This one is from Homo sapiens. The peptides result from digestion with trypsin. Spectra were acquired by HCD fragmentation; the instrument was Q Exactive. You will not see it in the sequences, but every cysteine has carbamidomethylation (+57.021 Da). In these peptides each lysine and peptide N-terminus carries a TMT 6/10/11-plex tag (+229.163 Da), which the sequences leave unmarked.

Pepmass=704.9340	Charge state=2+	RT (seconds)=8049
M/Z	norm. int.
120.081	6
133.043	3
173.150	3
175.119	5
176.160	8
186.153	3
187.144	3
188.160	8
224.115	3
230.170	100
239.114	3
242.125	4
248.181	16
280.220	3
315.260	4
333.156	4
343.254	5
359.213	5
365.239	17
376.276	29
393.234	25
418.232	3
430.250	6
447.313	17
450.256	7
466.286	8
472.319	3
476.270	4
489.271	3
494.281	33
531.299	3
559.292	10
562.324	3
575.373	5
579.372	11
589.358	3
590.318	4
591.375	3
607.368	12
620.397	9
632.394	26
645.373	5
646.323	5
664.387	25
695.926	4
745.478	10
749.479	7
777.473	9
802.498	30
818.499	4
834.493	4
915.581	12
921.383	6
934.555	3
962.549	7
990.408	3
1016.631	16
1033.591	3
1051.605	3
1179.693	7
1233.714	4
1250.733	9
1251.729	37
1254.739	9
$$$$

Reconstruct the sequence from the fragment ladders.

Neutral precursor mass: 1407.853 Da, from m/z 704.9340 at charge 2+.

The y series goes from the C-terminus, and its starting value is water plus a proton (19.018):
y1 376.276: +357.258 = K(+229.16)
y2 447.313: +71.037 = A
y3 575.373: +128.060 = Q
y4 632.394: +57.021 = G
y5 745.478: +113.084 = L/I
y6 802.498: +57.020 = G
y7 915.581: +113.083 = L/I
y8 1016.631: +101.050 = T
How far from the last y ion to MH+? 392.23 = Y with the terminal +229.16

b fragments, read from the N-terminus, starting with one proton (1.007):
b1 393.234: +392.227 = Y with the terminal +229.16
b2 494.281: +101.047 = T
b3 607.368: +113.087 = L/I
b4 664.387: +57.019 = G
b5 777.473: +113.086 = L/I
b6 834.493: +57.020 = G
b7 962.549: +128.056 = Q
b8 1033.591: +71.042 = A
(MH+ - H2O) less the final b ion: 357.26 = K(+229.16)

YTIGLGQAK matches; calculated mass 1407.849 Da. The mass differences alone cannot distinguish L from I.

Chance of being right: 0.99
Fragment matches:
intact tag 230.170
a1 365.239
y1 376.276
b1 393.234
y2 447.313
a2 466.286
b2-H2O 476.270
b2 494.281
y3 575.373
a3 579.372
b3-H2O 589.358
b3 607.368
y4 632.394
b4 664.387
prec-H2O++ 695.926
y5 745.478
a5 749.479
b5 777.473
y6 802.498
b6 834.493
y7 915.581
a7 934.555
b7 962.549
y8 1016.631
b8 1033.591